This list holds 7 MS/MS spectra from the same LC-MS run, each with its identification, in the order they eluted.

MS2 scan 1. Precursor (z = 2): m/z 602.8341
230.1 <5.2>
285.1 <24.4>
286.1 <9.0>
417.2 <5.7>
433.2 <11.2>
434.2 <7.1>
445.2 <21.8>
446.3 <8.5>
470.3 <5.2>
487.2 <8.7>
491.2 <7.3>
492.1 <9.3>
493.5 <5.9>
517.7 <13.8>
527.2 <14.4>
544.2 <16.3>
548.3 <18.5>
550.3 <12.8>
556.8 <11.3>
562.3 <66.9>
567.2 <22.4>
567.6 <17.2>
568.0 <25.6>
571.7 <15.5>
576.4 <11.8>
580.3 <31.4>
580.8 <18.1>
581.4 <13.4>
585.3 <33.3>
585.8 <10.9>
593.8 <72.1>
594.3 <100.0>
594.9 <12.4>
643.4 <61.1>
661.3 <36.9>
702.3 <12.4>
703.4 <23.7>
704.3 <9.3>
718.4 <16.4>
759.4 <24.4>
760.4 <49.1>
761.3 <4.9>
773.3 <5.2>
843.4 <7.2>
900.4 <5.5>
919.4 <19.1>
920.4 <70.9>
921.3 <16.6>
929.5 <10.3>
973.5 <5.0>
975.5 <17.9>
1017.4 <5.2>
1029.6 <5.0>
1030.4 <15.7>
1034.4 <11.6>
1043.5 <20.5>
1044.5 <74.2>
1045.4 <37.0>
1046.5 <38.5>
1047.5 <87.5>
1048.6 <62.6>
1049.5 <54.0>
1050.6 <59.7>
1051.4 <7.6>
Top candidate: [TMTpro]-GAEVGPNTR
How sure: very strong, 99%
Chemical formula: C44[13C]7H86N14[15N]2O17
Theoretical neutral mass: 1203.6532 Da
Fragment annotation:
230.1 <5.2> [unassigned]
285.1 <24.4> [unassigned]
286.1 <9.0> [unassigned]
417.2 <5.7> [unassigned]
433.2 <11.2> [b2]
434.2 <7.1> [unassigned]
445.2 <21.8> [unassigned]
446.3 <8.5> [unassigned]
470.3 <5.2> [y4-NH3]
487.2 <8.7> [y4]
491.2 <7.3> [unassigned]
492.1 <9.3> [unassigned]
493.5 <5.9> [unassigned]
517.7 <13.8> [unassigned]
527.2 <14.4> [y5-NH3]
544.2 <16.3> [y5 or b3-H2O]
548.3 <18.5> [unassigned]
550.3 <12.8> [unassigned]
556.8 <11.3> [unassigned]
562.3 <66.9> [b3]
567.2 <22.4> [unassigned]
567.6 <17.2> [unassigned]
568.0 <25.6> [unassigned]
571.7 <15.5> [unassigned]
576.4 <11.8> [unassigned]
580.3 <31.4> [unassigned]
580.8 <18.1> [unassigned]
581.4 <13.4> [unassigned]
585.3 <33.3> [unassigned]
585.8 <10.9> [unassigned]
593.8 <72.1> [precursor-H2O++]
594.3 <100.0> [unassigned]
594.9 <12.4> [unassigned]
643.4 <61.1> [y6]
661.3 <36.9> [b4]
702.3 <12.4> [unassigned]
703.4 <23.7> [unassigned]
704.3 <9.3> [unassigned]
718.4 <16.4> [b5]
759.4 <24.4> [unassigned]
760.4 <49.1> [unassigned]
761.3 <4.9> [unassigned]
773.3 <5.2> [unassigned]
843.4 <7.2> [y8]
900.4 <5.5> [unassigned]
919.4 <19.1> [unassigned]
920.4 <70.9> [unassigned]
921.3 <16.6> [unassigned]
929.5 <10.3> [b7]
973.5 <5.0> [unassigned]
975.5 <17.9> [unassigned]
1017.4 <5.2> [unassigned]
1029.6 <5.0> [unassigned]
1030.4 <15.7> [b8]
1034.4 <11.6> [unassigned]
1043.5 <20.5> [unassigned]
1044.5 <74.2> [unassigned]
1045.4 <37.0> [unassigned]
1046.5 <38.5> [unassigned]
1047.5 <87.5> [unassigned]
1048.6 <62.6> [unassigned]
1049.5 <54.0> [unassigned]
1050.6 <59.7> [unassigned]
1051.4 <7.6> [unassigned]

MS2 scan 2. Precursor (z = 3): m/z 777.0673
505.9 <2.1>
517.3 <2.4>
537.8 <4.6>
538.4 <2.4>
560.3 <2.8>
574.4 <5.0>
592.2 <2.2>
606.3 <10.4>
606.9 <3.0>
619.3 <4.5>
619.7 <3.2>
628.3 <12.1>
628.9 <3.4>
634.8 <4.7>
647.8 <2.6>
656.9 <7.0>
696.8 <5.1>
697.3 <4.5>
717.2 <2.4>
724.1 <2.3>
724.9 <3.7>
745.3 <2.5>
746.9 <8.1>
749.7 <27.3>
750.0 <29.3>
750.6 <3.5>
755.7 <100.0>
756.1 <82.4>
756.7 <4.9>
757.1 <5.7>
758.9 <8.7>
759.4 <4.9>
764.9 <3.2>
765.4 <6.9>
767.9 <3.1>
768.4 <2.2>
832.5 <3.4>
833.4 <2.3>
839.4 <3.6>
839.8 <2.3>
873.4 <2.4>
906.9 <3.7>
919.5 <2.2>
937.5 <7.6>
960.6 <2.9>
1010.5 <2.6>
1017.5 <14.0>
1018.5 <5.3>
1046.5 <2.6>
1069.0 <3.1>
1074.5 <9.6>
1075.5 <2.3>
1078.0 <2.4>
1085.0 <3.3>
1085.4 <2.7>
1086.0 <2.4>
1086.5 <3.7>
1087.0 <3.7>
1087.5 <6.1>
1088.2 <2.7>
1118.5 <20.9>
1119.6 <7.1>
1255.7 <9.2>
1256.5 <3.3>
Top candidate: [TMTpro]-M[Oxidation]AELTAHHTGQSVEQITR
How sure: very strong, 99%
Chemical formula: C91[13C]7H162N28[15N]2O33S
Theoretical neutral mass: 2328.1817 Da
Fragment annotation:
505.9 <2.1> [unassigned]
517.3 <2.4> [y4]
537.8 <4.6> [unassigned]
538.4 <2.4> [unassigned]
560.3 <2.8> [unassigned]
574.4 <5.0> [unassigned]
592.2 <2.2> [unassigned]
606.3 <10.4> [b8++]
606.9 <3.0> [unassigned]
619.3 <4.5> [unassigned]
619.7 <3.2> [unassigned]
628.3 <12.1> [y11++ or y5-H2O]
628.9 <3.4> [unassigned]
634.8 <4.7> [unassigned]
647.8 <2.6> [unassigned]
656.9 <7.0> [b9++]
696.8 <5.1> [unassigned]
697.3 <4.5> [unassigned]
717.2 <2.4> [unassigned]
724.1 <2.3> [unassigned]
724.9 <3.7> [unassigned]
745.3 <2.5> [unassigned]
746.9 <8.1> [unassigned]
749.7 <27.3> [b11++]
750.0 <29.3> [unassigned]
750.6 <3.5> [unassigned]
755.7 <100.0> [unassigned]
756.1 <82.4> [unassigned]
756.7 <4.9> [unassigned]
757.1 <5.7> [unassigned]
758.9 <8.7> [unassigned]
759.4 <4.9> [unassigned]
764.9 <3.2> [unassigned]
765.4 <6.9> [b4]
767.9 <3.1> [unassigned]
768.4 <2.2> [unassigned]
832.5 <3.4> [y7]
833.4 <2.3> [unassigned]
839.4 <3.6> [y15++]
839.8 <2.3> [unassigned]
873.4 <2.4> [unassigned]
906.9 <3.7> [unassigned]
919.5 <2.2> [b6-H2O]
937.5 <7.6> [b6]
960.6 <2.9> [unassigned]
1010.5 <2.6> [unassigned]
1017.5 <14.0> [y9]
1018.5 <5.3> [unassigned]
1046.5 <2.6> [unassigned]
1069.0 <3.1> [unassigned]
1074.5 <9.6> [b7]
1075.5 <2.3> [b7 M+1]
1078.0 <2.4> [unassigned]
1085.0 <3.3> [unassigned]
1085.4 <2.7> [unassigned]
1086.0 <2.4> [unassigned]
1086.5 <3.7> [unassigned]
1087.0 <3.7> [unassigned]
1087.5 <6.1> [unassigned]
1088.2 <2.7> [unassigned]
1118.5 <20.9> [y10]
1119.6 <7.1> [y10 M+1]
1255.7 <9.2> [y11]
1256.5 <3.3> [y11 M+1]

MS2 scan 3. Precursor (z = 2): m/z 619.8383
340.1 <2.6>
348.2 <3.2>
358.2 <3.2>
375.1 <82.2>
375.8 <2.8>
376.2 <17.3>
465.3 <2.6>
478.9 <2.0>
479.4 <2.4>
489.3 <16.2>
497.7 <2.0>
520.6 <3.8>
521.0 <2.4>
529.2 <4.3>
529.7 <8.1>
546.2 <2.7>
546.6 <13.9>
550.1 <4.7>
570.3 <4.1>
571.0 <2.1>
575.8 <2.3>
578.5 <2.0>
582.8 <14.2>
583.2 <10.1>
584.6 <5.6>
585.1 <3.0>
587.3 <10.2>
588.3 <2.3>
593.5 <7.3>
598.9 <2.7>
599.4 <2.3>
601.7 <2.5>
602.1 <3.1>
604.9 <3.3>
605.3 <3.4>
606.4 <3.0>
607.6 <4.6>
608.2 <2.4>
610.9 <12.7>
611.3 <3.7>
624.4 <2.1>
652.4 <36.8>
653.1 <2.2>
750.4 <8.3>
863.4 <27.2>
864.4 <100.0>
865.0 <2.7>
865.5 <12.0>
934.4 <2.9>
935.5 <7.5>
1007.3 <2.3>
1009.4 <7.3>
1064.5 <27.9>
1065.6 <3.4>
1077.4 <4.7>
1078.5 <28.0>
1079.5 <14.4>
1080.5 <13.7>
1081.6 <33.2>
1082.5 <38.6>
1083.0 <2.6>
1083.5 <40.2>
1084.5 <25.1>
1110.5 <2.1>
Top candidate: [TMTpro]-ALYPDAER
How sure: very strong, 99%
Chemical formula: C49[13C]7H88N12[15N]2O17
Theoretical neutral mass: 1237.6627 Da
Fragment annotation:
340.1 <2.6> [unassigned]
348.2 <3.2> [a1]
358.2 <3.2> [y3-NH3]
375.1 <82.2> [y3]
375.8 <2.8> [unassigned]
376.2 <17.3> [b1]
465.3 <2.6> [unassigned]
478.9 <2.0> [unassigned]
479.4 <2.4> [unassigned]
489.3 <16.2> [b2]
497.7 <2.0> [unassigned]
520.6 <3.8> [unassigned]
521.0 <2.4> [unassigned]
529.2 <4.3> [unassigned]
529.7 <8.1> [unassigned]
546.2 <2.7> [unassigned]
546.6 <13.9> [unassigned]
550.1 <4.7> [unassigned]
570.3 <4.1> [y5-NH3]
571.0 <2.1> [unassigned]
575.8 <2.3> [unassigned]
578.5 <2.0> [unassigned]
582.8 <14.2> [unassigned]
583.2 <10.1> [unassigned]
584.6 <5.6> [unassigned]
585.1 <3.0> [unassigned]
587.3 <10.2> [y5]
588.3 <2.3> [y5 M+1]
593.5 <7.3> [unassigned]
598.9 <2.7> [unassigned]
599.4 <2.3> [unassigned]
601.7 <2.5> [unassigned]
602.1 <3.1> [unassigned]
604.9 <3.3> [unassigned]
605.3 <3.4> [unassigned]
606.4 <3.0> [unassigned]
607.6 <4.6> [unassigned]
608.2 <2.4> [unassigned]
610.9 <12.7> [precursor-H2O++]
611.3 <3.7> [unassigned]
624.4 <2.1> [a3]
652.4 <36.8> [b3]
653.1 <2.2> [unassigned]
750.4 <8.3> [y6]
863.4 <27.2> [y7]
864.4 <100.0> [b5]
865.0 <2.7> [unassigned]
865.5 <12.0> [unassigned]
934.4 <2.9> [unassigned]
935.5 <7.5> [b6]
1007.3 <2.3> [unassigned]
1009.4 <7.3> [unassigned]
1064.5 <27.9> [b7]
1065.6 <3.4> [b7 M+1]
1077.4 <4.7> [unassigned]
1078.5 <28.0> [unassigned]
1079.5 <14.4> [unassigned]
1080.5 <13.7> [unassigned]
1081.6 <33.2> [unassigned]
1082.5 <38.6> [unassigned]
1083.0 <2.6> [unassigned]
1083.5 <40.2> [unassigned]
1084.5 <25.1> [unassigned]
1110.5 <2.1> [unassigned]

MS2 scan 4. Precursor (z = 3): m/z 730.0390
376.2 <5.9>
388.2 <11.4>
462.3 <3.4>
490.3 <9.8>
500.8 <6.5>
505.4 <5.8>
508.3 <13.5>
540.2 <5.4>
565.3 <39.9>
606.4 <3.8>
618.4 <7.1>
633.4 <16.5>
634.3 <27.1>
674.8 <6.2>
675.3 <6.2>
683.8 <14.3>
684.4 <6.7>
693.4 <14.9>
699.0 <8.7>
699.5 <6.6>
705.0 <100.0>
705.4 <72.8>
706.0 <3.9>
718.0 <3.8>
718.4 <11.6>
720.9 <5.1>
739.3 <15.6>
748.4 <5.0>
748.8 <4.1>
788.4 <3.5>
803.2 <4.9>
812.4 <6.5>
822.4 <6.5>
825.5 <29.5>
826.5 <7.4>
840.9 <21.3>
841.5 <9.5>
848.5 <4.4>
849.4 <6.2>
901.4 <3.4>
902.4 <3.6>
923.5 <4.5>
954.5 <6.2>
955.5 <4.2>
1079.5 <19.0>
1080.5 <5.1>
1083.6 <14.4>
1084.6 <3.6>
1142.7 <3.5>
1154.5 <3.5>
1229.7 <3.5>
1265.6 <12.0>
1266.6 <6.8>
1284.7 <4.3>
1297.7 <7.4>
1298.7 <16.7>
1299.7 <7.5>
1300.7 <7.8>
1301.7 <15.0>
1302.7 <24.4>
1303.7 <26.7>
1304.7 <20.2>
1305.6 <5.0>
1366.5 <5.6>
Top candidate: [TMTpro]-TAEGATDEWTEQGK[TMTpro]G
How sure: strong, 90%
Chemical formula: C81[13C]14H148N20[15N]4O34
Theoretical neutral mass: 2187.0941 Da
Fragment annotation:
376.2 <5.9> [unassigned]
388.2 <11.4> [unassigned]
462.3 <3.4> [y6++]
490.3 <9.8> [y2-H2O]
500.8 <6.5> [unassigned]
505.4 <5.8> [unassigned]
508.3 <13.5> [y2]
540.2 <5.4> [unassigned]
565.3 <39.9> [y3]
606.4 <3.8> [b3]
618.4 <7.1> [unassigned]
633.4 <16.5> [b9++]
634.3 <27.1> [unassigned]
674.8 <6.2> [b10-H2O++]
675.3 <6.2> [unassigned]
683.8 <14.3> [b10++]
684.4 <6.7> [unassigned]
693.4 <14.9> [y4]
699.0 <8.7> [unassigned]
699.5 <6.6> [unassigned]
705.0 <100.0> [unassigned]
705.4 <72.8> [unassigned]
706.0 <3.9> [unassigned]
718.0 <3.8> [unassigned]
718.4 <11.6> [unassigned]
720.9 <5.1> [unassigned]
739.3 <15.6> [b11-H2O++]
748.4 <5.0> [b11++]
748.8 <4.1> [unassigned]
788.4 <3.5> [unassigned]
803.2 <4.9> [unassigned]
812.4 <6.5> [b12++]
822.4 <6.5> [y5]
825.5 <29.5> [unassigned]
826.5 <7.4> [unassigned]
840.9 <21.3> [b13++]
841.5 <9.5> [unassigned]
848.5 <4.4> [unassigned]
849.4 <6.2> [unassigned]
901.4 <3.4> [unassigned]
902.4 <3.6> [unassigned]
923.5 <4.5> [y6]
954.5 <6.2> [unassigned]
955.5 <4.2> [unassigned]
1079.5 <19.0> [b8]
1080.5 <5.1> [b8 M+1]
1083.6 <14.4> [unassigned]
1084.6 <3.6> [unassigned]
1142.7 <3.5> [unassigned]
1154.5 <3.5> [unassigned]
1229.7 <3.5> [unassigned]
1265.6 <12.0> [b9]
1266.6 <6.8> [b9 M+1]
1284.7 <4.3> [unassigned]
1297.7 <7.4> [unassigned]
1298.7 <16.7> [unassigned]
1299.7 <7.5> [unassigned]
1300.7 <7.8> [unassigned]
1301.7 <15.0> [unassigned]
1302.7 <24.4> [unassigned]
1303.7 <26.7> [unassigned]
1304.7 <20.2> [unassigned]
1305.6 <5.0> [unassigned]
1366.5 <5.6> [b10]

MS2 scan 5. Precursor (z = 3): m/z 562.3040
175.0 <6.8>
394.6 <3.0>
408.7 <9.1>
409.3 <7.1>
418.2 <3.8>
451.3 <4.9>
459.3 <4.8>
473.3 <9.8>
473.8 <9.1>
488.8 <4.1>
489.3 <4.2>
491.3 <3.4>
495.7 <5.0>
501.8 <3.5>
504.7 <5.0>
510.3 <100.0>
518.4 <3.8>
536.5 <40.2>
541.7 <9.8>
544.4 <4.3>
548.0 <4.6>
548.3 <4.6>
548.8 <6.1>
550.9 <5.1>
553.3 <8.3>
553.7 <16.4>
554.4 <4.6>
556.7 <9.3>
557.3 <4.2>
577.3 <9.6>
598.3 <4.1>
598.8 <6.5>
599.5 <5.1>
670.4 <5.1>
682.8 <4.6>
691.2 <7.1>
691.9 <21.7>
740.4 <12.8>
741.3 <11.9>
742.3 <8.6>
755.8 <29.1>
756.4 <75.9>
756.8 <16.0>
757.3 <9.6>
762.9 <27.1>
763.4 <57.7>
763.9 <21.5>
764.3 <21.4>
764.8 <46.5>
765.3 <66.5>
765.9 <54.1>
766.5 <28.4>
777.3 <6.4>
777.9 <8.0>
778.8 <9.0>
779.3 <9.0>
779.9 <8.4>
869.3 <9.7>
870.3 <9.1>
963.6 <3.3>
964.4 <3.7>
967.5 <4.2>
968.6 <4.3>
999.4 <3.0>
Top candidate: [TMTpro]-IRIEEYSWER
How sure: strong, 90%
Chemical formula: C70[13C]7H118N18[15N]2O22
Theoretical neutral mass: 1683.8905 Da
Fragment annotation:
175.0 <6.8> [y1]
394.6 <3.0> [unassigned]
408.7 <9.1> [b4++]
409.3 <7.1> [unassigned]
418.2 <3.8> [b1]
451.3 <4.9> [unassigned]
459.3 <4.8> [unassigned]
473.3 <9.8> [b5++ or y3-NH3]
473.8 <9.1> [unassigned]
488.8 <4.1> [unassigned]
489.3 <4.2> [unassigned]
491.3 <3.4> [unassigned]
495.7 <5.0> [unassigned]
501.8 <3.5> [unassigned]
504.7 <5.0> [unassigned]
510.3 <100.0> [unassigned]
518.4 <3.8> [unassigned]
536.5 <40.2> [unassigned]
541.7 <9.8> [unassigned]
544.4 <4.3> [unassigned]
548.0 <4.6> [unassigned]
548.3 <4.6> [unassigned]
548.8 <6.1> [unassigned]
550.9 <5.1> [unassigned]
553.3 <8.3> [unassigned]
553.7 <16.4> [unassigned]
554.4 <4.6> [unassigned]
556.7 <9.3> [unassigned]
557.3 <4.2> [b2-NH3]
577.3 <9.6> [y4]
598.3 <4.1> [b7++]
598.8 <6.5> [unassigned]
599.5 <5.1> [unassigned]
670.4 <5.1> [b3-NH3]
682.8 <4.6> [unassigned]
691.2 <7.1> [unassigned]
691.9 <21.7> [unassigned]
740.4 <12.8> [y5]
741.3 <11.9> [unassigned]
742.3 <8.6> [unassigned]
755.8 <29.1> [unassigned]
756.4 <75.9> [b9++]
756.8 <16.0> [unassigned]
757.3 <9.6> [unassigned]
762.9 <27.1> [unassigned]
763.4 <57.7> [unassigned]
763.9 <21.5> [unassigned]
764.3 <21.4> [unassigned]
764.8 <46.5> [unassigned]
765.3 <66.5> [unassigned]
765.9 <54.1> [unassigned]
766.5 <28.4> [unassigned]
777.3 <6.4> [unassigned]
777.9 <8.0> [unassigned]
778.8 <9.0> [unassigned]
779.3 <9.0> [unassigned]
779.9 <8.4> [unassigned]
869.3 <9.7> [y6]
870.3 <9.1> [unassigned]
963.6 <3.3> [unassigned]
964.4 <3.7> [unassigned]
967.5 <4.2> [unassigned]
968.6 <4.3> [unassigned]
999.4 <3.0> [unassigned]

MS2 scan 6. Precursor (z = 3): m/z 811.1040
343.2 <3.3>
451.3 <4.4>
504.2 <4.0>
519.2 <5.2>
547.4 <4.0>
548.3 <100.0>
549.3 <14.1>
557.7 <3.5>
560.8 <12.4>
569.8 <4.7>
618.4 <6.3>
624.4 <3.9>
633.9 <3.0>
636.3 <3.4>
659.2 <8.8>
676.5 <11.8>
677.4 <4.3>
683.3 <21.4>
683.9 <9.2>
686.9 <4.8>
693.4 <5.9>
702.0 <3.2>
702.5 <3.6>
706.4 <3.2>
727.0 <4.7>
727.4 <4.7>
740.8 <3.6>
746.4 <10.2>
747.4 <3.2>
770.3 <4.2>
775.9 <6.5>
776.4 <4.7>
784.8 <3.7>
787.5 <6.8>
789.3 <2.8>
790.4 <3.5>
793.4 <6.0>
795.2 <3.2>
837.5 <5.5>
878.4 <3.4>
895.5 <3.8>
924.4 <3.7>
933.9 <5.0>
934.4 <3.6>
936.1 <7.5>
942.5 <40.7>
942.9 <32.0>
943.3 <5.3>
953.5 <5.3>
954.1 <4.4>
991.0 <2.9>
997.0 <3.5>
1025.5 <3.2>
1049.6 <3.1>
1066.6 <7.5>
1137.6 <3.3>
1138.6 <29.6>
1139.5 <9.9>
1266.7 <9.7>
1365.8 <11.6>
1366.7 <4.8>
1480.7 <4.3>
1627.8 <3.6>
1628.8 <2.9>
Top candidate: [TMTpro]-SWQMSTIQVDFQQPK[TMTpro]
How sure: very strong, 99%
Chemical formula: C97[13C]14H173N23[15N]4O31S
Theoretical neutral mass: 2430.2863 Da
Fragment annotation:
343.2 <3.3> [unassigned]
451.3 <4.4> [y1]
504.2 <4.0> [unassigned]
519.2 <5.2> [unassigned]
547.4 <4.0> [unassigned]
548.3 <100.0> [y2]
549.3 <14.1> [y2 M+1]
557.7 <3.5> [unassigned]
560.8 <12.4> [b7-H2O++]
569.8 <4.7> [b7++]
618.4 <6.3> [unassigned]
624.4 <3.9> [unassigned]
633.9 <3.0> [b8++]
636.3 <3.4> [unassigned]
659.2 <8.8> [unassigned]
676.5 <11.8> [y3]
677.4 <4.3> [y3 M+1]
683.3 <21.4> [b9++]
683.9 <9.2> [unassigned]
686.9 <4.8> [unassigned]
693.4 <5.9> [unassigned]
702.0 <3.2> [unassigned]
702.5 <3.6> [unassigned]
706.4 <3.2> [b3]
727.0 <4.7> [unassigned]
727.4 <4.7> [unassigned]
740.8 <3.6> [b10++]
746.4 <10.2> [y10-NH3++]
747.4 <3.2> [unassigned]
770.3 <4.2> [unassigned]
775.9 <6.5> [unassigned]
776.4 <4.7> [unassigned]
784.8 <3.7> [unassigned]
787.5 <6.8> [y4-NH3]
789.3 <2.8> [unassigned]
790.4 <3.5> [unassigned]
793.4 <6.0> [unassigned]
795.2 <3.2> [unassigned]
837.5 <5.5> [b4]
878.4 <3.4> [b12++]
895.5 <3.8> [unassigned]
924.4 <3.7> [b5]
933.9 <5.0> [unassigned]
934.4 <3.6> [unassigned]
936.1 <7.5> [unassigned]
942.5 <40.7> [b13++]
942.9 <32.0> [unassigned]
943.3 <5.3> [unassigned]
953.5 <5.3> [unassigned]
954.1 <4.4> [unassigned]
991.0 <2.9> [b14++]
997.0 <3.5> [unassigned]
1025.5 <3.2> [b6]
1049.6 <3.1> [y6-NH3]
1066.6 <7.5> [y6]
1137.6 <3.3> [unassigned]
1138.6 <29.6> [b7]
1139.5 <9.9> [b7 M+1]
1266.7 <9.7> [b8]
1365.8 <11.6> [b9]
1366.7 <4.8> [b9 M+1]
1480.7 <4.3> [b10]
1627.8 <3.6> [b11]
1628.8 <2.9> [b11 M+1]

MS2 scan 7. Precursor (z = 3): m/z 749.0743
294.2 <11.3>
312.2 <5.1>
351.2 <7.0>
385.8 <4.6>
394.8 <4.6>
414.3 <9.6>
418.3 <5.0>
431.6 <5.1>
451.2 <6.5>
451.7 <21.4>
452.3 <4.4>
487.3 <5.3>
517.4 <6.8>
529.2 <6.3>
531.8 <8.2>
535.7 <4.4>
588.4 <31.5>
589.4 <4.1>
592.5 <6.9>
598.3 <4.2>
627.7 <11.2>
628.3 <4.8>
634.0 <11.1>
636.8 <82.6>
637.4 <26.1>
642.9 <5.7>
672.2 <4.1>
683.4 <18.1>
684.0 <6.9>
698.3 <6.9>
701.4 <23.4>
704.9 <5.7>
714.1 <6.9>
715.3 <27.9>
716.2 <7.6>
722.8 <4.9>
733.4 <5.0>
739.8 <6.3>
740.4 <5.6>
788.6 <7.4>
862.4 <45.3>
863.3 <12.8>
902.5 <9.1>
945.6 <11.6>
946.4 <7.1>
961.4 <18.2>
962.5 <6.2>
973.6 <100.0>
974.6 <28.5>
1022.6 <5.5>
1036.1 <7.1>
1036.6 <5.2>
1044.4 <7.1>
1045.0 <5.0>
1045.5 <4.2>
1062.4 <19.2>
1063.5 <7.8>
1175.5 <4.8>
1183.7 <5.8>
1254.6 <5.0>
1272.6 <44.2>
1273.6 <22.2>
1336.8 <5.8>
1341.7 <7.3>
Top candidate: [TMTpro]-LVALSGGAPLTVFGEC[Carbamidomethyl]GHR
How sure: very strong, 99%
Chemical formula: C93[13C]7H162N26[15N]2O28S
Theoretical neutral mass: 2244.2010 Da
Fragment annotation:
294.2 <11.3> [y2-H2O]
312.2 <5.1> [y2]
351.2 <7.0> [unassigned]
385.8 <4.6> [unassigned]
394.8 <4.6> [unassigned]
414.3 <9.6> [unassigned]
418.3 <5.0> [b1]
431.6 <5.1> [y7++]
451.2 <6.5> [unassigned]
451.7 <21.4> [b7++]
452.3 <4.4> [unassigned]
487.3 <5.3> [unassigned]
517.4 <6.8> [b2]
529.2 <6.3> [y4]
531.8 <8.2> [y9++]
535.7 <4.4> [unassigned]
588.4 <31.5> [b3 or y10++]
589.4 <4.1> [unassigned]
592.5 <6.9> [b10++]
598.3 <4.2> [unassigned]
627.7 <11.2> [y11-H2O++]
628.3 <4.8> [unassigned]
634.0 <11.1> [b11-H2O++]
636.8 <82.6> [y11++]
637.4 <26.1> [unassigned]
642.9 <5.7> [b11++]
672.2 <4.1> [unassigned]
683.4 <18.1> [b12-H2O++ or b4-H2O]
684.0 <6.9> [unassigned]
698.3 <6.9> [y6-NH3]
701.4 <23.4> [unassigned]
704.9 <5.7> [unassigned]
714.1 <6.9> [unassigned]
715.3 <27.9> [y6]
716.2 <7.6> [y6 M+1]
722.8 <4.9> [unassigned]
733.4 <5.0> [unassigned]
739.8 <6.3> [unassigned]
740.4 <5.6> [unassigned]
788.6 <7.4> [b5]
862.4 <45.3> [y7]
863.3 <12.8> [y7 M+1]
902.5 <9.1> [b7]
945.6 <11.6> [a8]
946.4 <7.1> [unassigned]
961.4 <18.2> [y8]
962.5 <6.2> [y8 M+1]
973.6 <100.0> [b8]
974.6 <28.5> [b8 M+1]
1022.6 <5.5> [unassigned]
1036.1 <7.1> [b18++]
1036.6 <5.2> [unassigned]
1044.4 <7.1> [y9-H2O]
1045.0 <5.0> [unassigned]
1045.5 <4.2> [unassigned]
1062.4 <19.2> [y9]
1063.5 <7.8> [y9 M+1]
1175.5 <4.8> [y10]
1183.7 <5.8> [b10]
1254.6 <5.0> [y11-H2O]
1272.6 <44.2> [y11]
1273.6 <22.2> [y11 M+1]
1336.8 <5.8> [unassigned]
1341.7 <7.3> [unassigned]

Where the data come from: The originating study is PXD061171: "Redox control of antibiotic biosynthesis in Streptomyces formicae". The sample material stems from Streptomyces formicae. Experimental condition: material: whole-cell biomass; medium: SFM agar; time: 5 days growth. The protein sample was treated with trypsin for digestion. Spectra from Orbitrap Eclipse, fragmentation method CID. Fragment m/z values are accurate only to about 0.5.